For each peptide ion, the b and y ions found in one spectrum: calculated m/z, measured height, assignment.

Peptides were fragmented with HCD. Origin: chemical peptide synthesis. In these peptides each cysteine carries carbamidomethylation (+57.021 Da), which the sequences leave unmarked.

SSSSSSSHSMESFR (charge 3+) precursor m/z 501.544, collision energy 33
175.07 53 b2
175.12 43 y1
322.19 8 y2
409.22 23 y3
447.20 25 y7(2+)
490.72 15 y8(2+)
534.23 19 y9(2+)
538.26 22 y4
577.75 49 y10(2+)
621.26 61 y11(2+)
664.78 100 y12(2+)
669.30 27 y5
708.30 17 y13(2+)
756.33 59 y6
893.39 18 y7
980.43 14 y8
1067.46 7 y9

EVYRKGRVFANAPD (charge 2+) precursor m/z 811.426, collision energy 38
229.12 11 b2
231.10 100 y2
302.13 13 y3
494.79 6 b8(2+)
548.28 13 b4
568.32 7 b9(2+)
603.84 8 b10(2+)
660.86 24 b11(2+)
696.38 20 b12(2+)
744.91 16 b13(2+)
746.90 15 y13(2+)
946.47 11 y9
1074.57 23 y10

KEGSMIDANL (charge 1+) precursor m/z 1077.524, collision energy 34
246.14 8 y2
258.14 20 b2
315.17 14 b3
317.18 4 y3
402.20 14 b4
432.21 4 y4
533.24 62 b5
646.32 97 b6
676.33 3 y6
761.35 100 b7
832.39 41 b8
946.43 33 b9

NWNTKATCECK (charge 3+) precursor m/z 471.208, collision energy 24
147.11 3 y1
298.61 2 y4(2+)
301.13 10 b2
307.14 8 y2
322.66 1 b5(2+)
349.14 2 y5(2+)
384.65 1 y6(2+)
415.17 1 b3
436.19 3 y3
448.70 7 y7(2+)
499.23 20 y8(2+)
516.22 1 b4
556.25 100 y9(2+)
596.22 8 y4
633.26 1 b10(2+)
649.29 24 y10(2+)
697.26 8 y5
715.35 1 b6
768.30 12 y6
896.40 3 y7
997.44 1 y8
1111.49 1 y9

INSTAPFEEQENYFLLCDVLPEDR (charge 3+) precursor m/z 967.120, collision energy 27
175.12 8 y1
228.13 4 b2
290.15 6 y2
315.17 2 b3
416.21 3 b4
487.25 13 b5
502.23 6 y8(2+)
516.24 100 y4
558.77 3 y9(2+)
615.31 2 y10(2+)
629.33 27 y5
688.85 2 y11(2+)
728.39 11 y6
731.37 2 b7
843.42 20 y7
860.41 3 b8
1003.45 41 y8
1116.54 27 y9
1117.52 8 b10
1207.05 4 y19(2+)
1229.62 14 y10
1360.60 5 b12
1376.69 8 y11
1523.66 6 b13
1670.73 5 b14
1783.82 3 b15
1896.90 2 b16

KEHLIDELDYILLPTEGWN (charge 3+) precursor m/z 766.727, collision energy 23
133.06 39 y1
319.14 8 y2
376.16 3 y3
395.20 1 b3
433.22 1 b7(2+)
489.77 4 b8(2+)
505.20 3 y4
508.29 1 b4
547.28 13 b9(2+)
606.25 1 y5
621.37 2 b5
628.81 40 b10(2+)
685.35 72 b11(2+)
703.30 51 y6
736.40 1 b6
741.90 100 b12(2+)
798.44 94 b13(2+)
816.39 15 y7
846.96 4 b14(2+)
865.44 2 b7
897.49 7 b15(2+)
929.47 7 y8
962.01 11 b16(2+)
978.53 2 b8
990.52 49 b17(2+)
1042.56 2 y9
1083.56 35 b18(2+)
1093.55 4 b9
1256.62 5 b10
1369.70 3 b11
1482.78 1 b12
1595.87 1 b13

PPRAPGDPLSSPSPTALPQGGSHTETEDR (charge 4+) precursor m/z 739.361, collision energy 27
175.12 11 y1
195.11 1 b2
290.15 9 y2
346.18 45 b7(2+)
351.21 2 b3
394.71 22 b8(2+)
422.25 3 b4
444.20 3 y7(2+)
451.25 42 b9(2+)
494.76 39 b10(2+)
538.28 52 b11(2+)
544.73 4 y10(2+)
565.94 87 y16(3+)
576.33 2 b6
586.81 6 b12(2+)
594.95 8 y17(3+)
627.30 80 y18(3+)
630.32 29 b13(2+)
649.28 4 y5
656.31 32 y19(3+)
657.29 78 y12(2+)
685.32 4 y20(3+)
691.35 82 b7
713.83 17 y13(2+)
729.37 5 b15(2+)
749.35 21 y14(2+)
750.33 10 y6
755.36 19 y22(3+)
764.89 6 b16(2+)
788.40 9 b8
799.87 10 y15(2+)
812.40 3 b25(3+)
821.43 9 b17(2+)
848.40 100 y16(2+)
887.39 5 y7
891.92 26 y17(2+)
901.49 19 b9
940.44 88 y18(2+)
983.96 19 y19(2+)
988.52 12 b10
1027.47 19 y20(2+)
1075.55 29 b11
1088.46 8 y10
1259.64 2 b13
1313.57 45 y12
1426.66 3 y13
1497.69 2 y14